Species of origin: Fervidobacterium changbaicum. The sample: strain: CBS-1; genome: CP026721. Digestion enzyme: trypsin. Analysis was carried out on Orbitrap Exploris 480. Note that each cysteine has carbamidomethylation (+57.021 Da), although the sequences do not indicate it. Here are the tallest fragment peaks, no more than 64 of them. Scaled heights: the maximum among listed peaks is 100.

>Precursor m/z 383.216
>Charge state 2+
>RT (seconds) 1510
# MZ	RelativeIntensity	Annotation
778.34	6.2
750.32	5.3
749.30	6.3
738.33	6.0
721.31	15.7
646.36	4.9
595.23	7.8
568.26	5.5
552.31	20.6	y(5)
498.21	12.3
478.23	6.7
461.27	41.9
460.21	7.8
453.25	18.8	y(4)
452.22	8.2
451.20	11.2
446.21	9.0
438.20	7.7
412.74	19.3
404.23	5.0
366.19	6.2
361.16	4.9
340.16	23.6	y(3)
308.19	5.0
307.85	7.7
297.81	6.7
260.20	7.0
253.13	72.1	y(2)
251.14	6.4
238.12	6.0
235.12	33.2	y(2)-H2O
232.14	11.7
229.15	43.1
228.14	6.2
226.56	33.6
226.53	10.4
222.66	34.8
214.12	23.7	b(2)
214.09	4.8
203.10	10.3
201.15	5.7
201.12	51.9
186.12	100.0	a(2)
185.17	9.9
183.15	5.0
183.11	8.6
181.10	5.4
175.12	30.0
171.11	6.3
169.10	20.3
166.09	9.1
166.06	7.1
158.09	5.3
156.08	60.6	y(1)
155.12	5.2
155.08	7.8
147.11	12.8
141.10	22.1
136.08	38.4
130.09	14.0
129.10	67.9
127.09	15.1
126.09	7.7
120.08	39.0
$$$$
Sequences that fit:
- NVVISPH (98%)
Molecular formula: C34H56N10O10; Calculated mass: 764.4181 Da; Backbone bonds with an ion: 5 of 6; Protein: Hydroxyacid dehydrogenase (CBS1_01925, A0ABX5QQI4); Location: 281-287; Peptide ends: one end was not made by the enzyme; Order not shown by the fragments: N1-V2